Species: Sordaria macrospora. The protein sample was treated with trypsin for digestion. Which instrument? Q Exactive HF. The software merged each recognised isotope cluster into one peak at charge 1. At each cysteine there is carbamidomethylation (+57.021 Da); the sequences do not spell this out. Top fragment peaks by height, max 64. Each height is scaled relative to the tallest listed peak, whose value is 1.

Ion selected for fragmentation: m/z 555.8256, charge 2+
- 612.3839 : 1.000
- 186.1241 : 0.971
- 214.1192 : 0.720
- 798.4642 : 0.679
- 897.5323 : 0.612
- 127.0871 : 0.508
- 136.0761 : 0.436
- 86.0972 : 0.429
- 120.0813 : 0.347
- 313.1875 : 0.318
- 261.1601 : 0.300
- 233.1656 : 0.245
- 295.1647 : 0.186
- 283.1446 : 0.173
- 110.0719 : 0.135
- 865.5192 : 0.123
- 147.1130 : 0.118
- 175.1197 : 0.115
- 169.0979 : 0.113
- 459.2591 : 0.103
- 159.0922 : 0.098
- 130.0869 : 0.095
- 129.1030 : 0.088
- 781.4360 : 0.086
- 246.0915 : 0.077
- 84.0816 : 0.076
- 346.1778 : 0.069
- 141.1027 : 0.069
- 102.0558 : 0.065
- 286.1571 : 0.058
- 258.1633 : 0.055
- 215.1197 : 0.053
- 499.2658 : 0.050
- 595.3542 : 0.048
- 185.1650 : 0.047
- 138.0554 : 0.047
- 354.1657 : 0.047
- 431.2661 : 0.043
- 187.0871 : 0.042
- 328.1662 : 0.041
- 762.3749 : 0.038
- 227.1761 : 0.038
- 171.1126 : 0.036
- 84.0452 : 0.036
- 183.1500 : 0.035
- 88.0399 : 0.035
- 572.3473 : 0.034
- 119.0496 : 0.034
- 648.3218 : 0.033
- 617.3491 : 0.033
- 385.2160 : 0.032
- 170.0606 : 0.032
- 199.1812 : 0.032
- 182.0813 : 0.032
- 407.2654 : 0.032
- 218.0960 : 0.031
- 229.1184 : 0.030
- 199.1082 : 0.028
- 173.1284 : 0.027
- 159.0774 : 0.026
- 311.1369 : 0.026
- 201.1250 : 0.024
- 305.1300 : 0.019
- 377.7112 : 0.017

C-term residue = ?
Arginine, symbol R.

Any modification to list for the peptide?
No modification to report.

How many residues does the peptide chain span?
Number of residues: 9.

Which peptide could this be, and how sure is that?
* NVVWPINLR [95%]

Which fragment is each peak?
86.0972 is Imm-L/I, 159.0922 is Imm-W, 175.1197 is y1+, 186.1241 is a2+, 214.1192 is b2+, 286.1571 is int(VW), 313.1875 is b3+, 385.2160 is y3-NH3+, 499.2658 is b4+, 595.3542 is y5-NH3+, 612.3839 is y5+, 781.4360 is y6-NH3+, 798.4642 is y6+, 897.5323 is y7+